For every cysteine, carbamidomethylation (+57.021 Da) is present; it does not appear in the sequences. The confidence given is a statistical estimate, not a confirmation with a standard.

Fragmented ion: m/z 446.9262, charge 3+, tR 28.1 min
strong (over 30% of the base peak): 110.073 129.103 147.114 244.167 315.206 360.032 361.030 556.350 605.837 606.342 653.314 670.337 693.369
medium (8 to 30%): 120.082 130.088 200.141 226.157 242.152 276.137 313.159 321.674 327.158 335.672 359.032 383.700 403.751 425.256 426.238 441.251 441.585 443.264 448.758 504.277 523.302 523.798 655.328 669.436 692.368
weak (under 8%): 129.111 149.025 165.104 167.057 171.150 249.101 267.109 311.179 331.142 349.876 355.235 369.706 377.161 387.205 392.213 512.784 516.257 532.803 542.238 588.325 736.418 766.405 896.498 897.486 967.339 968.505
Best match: KFQEHIIQAPK
How sure: 99%
Close rivals: none in contention
Calculated monoisotopic mass: 1337.7456 Da; Share of listed intensity explained: 69%; Bonds covered: 8 of 10; From protein: Cysteine and histidine-rich domain-containing protein 1 (CHORDC1, Q9UHD1); Protein positions: 91-101; Organism: Homo sapiens; Neutral mass: 1337.757 Da; Order not shown by the fragments: F2-E4
Peak annotations: 147.114 y1, 244.167 y2, 315.206 y3, 443.264 y4, 556.350 y5, 669.436 y6, 403.751 y7(2+), 605.837 y10(2+), 670.337 b5, 335.672 b5(2+), 392.213 b6(2+), 896.498 b7, 448.758 b7(2+), 512.784 b8(2+), 129.103 y1-18, 130.088 y1-17, 226.157 y2-18, 425.256 y4-18, 426.238 y4-17, 523.302 y9-18(2+), 387.205 b3-17, 653.314 b5-17, 327.158 b5-17(2+), 383.700 b6-17(2+), 504.277 b8-17(2+), 588.325 b10-17(2+), 441.251 precursor-17(3+), 242.152 internal-IQ, 249.101 internal-EH-18, 267.109 internal-EH, 276.137 internal-FQ, 355.235 internal-IIQ, 542.238 internal-FQEH, 110.073 imm H, 120.082 imm F, 606.342 y10(2+)+i

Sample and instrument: This one is from Homo sapiens. Dissociation method: HCD.